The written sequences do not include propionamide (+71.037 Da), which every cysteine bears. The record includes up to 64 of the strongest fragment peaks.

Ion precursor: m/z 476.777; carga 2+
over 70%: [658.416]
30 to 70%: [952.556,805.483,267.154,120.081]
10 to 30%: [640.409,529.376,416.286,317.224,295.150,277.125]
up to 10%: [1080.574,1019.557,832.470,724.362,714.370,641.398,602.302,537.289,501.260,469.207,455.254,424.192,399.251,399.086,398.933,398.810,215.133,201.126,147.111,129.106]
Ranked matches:
1) FFEIVGLK [secure, 99%]
Modified residues: none | Chemical formula: C48H73N9O11 | Theoretical neutral mass: 951.5430 Da | Share of listed intensity explained: 81% | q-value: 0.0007 | Order not shown by the fragments: G6-L7
Interpreted peaks: 147.111 y1, 317.224 y3, 416.286 y4, 529.376 y5, 658.416 y6, 805.483 y7, 295.150 b2, 424.192 b3, 640.409 y6-H2O, 641.398 y6-NH3, 267.154 a2, 952.556 p, 120.081 imm F

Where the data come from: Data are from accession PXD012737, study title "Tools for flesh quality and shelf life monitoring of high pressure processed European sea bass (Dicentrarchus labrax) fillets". Derived from Dicentrarchus labrax. Sample details: run type: pooled QC. The sample was digested using trypsin. The instrument was TripleTOF 5600.